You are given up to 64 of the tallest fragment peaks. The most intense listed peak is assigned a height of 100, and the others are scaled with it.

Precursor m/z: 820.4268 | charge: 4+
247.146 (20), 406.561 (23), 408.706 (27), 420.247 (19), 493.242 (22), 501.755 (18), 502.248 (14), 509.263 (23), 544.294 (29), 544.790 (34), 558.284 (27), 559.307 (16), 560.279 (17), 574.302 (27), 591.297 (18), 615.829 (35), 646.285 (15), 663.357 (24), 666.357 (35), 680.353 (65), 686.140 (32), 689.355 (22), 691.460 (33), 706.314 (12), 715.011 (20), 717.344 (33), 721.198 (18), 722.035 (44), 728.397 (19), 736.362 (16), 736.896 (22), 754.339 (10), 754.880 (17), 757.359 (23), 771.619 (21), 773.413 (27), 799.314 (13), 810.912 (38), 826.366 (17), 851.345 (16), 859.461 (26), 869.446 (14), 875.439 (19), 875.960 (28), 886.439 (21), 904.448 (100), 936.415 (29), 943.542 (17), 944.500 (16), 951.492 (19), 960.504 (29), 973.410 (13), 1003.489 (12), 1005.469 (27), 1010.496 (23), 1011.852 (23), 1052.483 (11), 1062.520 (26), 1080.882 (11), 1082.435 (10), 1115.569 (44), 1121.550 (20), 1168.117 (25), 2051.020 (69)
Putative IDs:
- FVKDPQTEGIIMIGEIGGTAEEEAAEFIRK | fairly confident
PTMs: none; Matched intensity: 30%; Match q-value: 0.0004; Protein match: Succinate--CoA ligase [ADP-forming] subunit alpha, mitochondrial (CHLRE_03g193850v5, A8IWJ8); Location: 229-258
Ions assigned: b2 (247.146), b9-NH3²⁺ (493.242), b9²⁺ (501.755), b10²⁺ (558.284), b12²⁺ (680.353), y13-NH3²⁺ (717.344), y20³⁺ (722.035), b13²⁺ (736.896), y15²⁺ (810.912), y16²⁺ (875.439), y18-H2O²⁺ (951.492), y18²⁺ (960.504), b10 (1115.569), y19 (2051.020)

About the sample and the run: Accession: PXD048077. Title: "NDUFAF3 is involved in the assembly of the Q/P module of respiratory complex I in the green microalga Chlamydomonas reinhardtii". Sample: Chlamydomonas reinhardtii. Recorded for this sample: material: purified mitochondria; extract: immunoprecipitation eluate. Digest: trypsin. The measurements were made on Q Exactive.